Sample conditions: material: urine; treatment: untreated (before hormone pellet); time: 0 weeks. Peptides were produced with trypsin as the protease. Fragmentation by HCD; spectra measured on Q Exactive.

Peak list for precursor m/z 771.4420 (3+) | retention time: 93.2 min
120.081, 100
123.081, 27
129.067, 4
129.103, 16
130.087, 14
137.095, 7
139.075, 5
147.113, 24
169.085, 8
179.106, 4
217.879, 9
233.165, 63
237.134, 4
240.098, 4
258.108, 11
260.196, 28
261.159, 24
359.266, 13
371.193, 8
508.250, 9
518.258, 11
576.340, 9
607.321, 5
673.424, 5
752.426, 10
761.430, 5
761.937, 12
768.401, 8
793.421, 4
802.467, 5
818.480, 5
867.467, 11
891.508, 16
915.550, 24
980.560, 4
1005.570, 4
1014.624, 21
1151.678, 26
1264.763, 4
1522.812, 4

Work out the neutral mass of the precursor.
The calculation (m/z − 1.00728) × 3 returns 2311.304 Da.

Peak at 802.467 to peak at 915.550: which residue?
Delta = 113.083; match: leucine or isoleucine (L/I) (residue mass 113.084).

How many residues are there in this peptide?
The peptide has 19 residues.

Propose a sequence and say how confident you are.
NFRLFLEQIHVLENSLVLK
Confidence: secure, 99%

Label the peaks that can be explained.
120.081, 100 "Imm-F"
123.081, 27 "unassigned"
129.067, 4 "unassigned"
129.103, 16 "y(1)-H2O"
130.087, 14 "y(1)-NH3"
137.095, 7 "unassigned"
139.075, 5 "unassigned"
147.113, 24 "y(1)"
169.085, 8 "unassigned"
179.106, 4 "unassigned"
217.879, 9 "unassigned"
233.165, 63 "int(LF-CO)"
237.134, 4 "int(HV)"
240.098, 4 "int(EQ-H2O)"
258.108, 11 "int(EQ)"
260.196, 28 "y(2)"
261.159, 24 "int(LF)"
359.266, 13 "y(3)"
371.193, 8 "int(LEQ)"
508.250, 9 "int(EQIH)"
518.258, 11 "int(FLEQ)"
576.340, 9 "y(10) 2+"
607.321, 5 "unassigned"
673.424, 5 "y(6)"
752.426, 10 "y(13)-H2O 2+"
761.430, 5 "y(13) 2+"
761.937, 12 "unassigned"
768.401, 8 "unassigned"
793.421, 4 "unassigned"
802.467, 5 "y(7)"
818.480, 5 "unassigned"
867.467, 11 "unassigned"
891.508, 16 "y(15) 2+"
915.550, 24 "y(8)"
980.560, 4 "unassigned"
1005.570, 4 "unassigned"
1014.624, 21 "y(9)"
1151.678, 26 "y(10)"
1264.763, 4 "y(11)"
1522.812, 4 "unassigned"